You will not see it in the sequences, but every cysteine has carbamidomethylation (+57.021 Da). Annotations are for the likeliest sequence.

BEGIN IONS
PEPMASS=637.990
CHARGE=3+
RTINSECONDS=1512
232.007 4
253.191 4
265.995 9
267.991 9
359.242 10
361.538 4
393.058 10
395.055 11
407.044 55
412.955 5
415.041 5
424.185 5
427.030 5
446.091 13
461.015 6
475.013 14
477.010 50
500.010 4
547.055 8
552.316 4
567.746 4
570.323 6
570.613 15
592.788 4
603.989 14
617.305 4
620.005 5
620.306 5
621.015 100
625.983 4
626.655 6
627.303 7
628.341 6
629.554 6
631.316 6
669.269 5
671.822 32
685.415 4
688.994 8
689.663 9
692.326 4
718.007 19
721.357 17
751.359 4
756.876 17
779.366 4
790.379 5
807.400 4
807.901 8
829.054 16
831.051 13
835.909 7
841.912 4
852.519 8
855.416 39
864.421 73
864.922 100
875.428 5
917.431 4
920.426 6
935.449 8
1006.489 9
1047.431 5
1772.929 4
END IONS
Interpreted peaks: 692.326 is y6; 592.788 is y11++; 671.822 is y13++ +GT; 721.357 is y14++ +V; 756.876 is y15++ +A; 807.400 is y16++ +T; 835.909 is y17++ +G; 864.421 is y18++ +G; 570.323 is b7; 855.416 is y18-H2O++; 552.316 is b7-H2O; 864.922 is y18++ isotope
Potential peptides: {"AIGGTAVGTGINAHPEFGDK": "strong"}
Mods: none; Bond coverage: 8 of 19; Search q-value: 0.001; Source protein: Fumarate hydratase class II (fumC, P64172); Protein's organism: Staphylococcus aureus; Cleavage: one end was not made by the enzyme

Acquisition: Biological source: Staphylococcus aureus. Recorded for this sample: strain: USA300 JE2; material: cells; medium: tryptic soy agar with 100 mM MgCl2; time: 24 h growth; extract: streptavidin enrichment of probe-labelled proteins. Digestion protease: trypsin. Precursors were fragmented using CID; instrument: LTQ Orbitrap.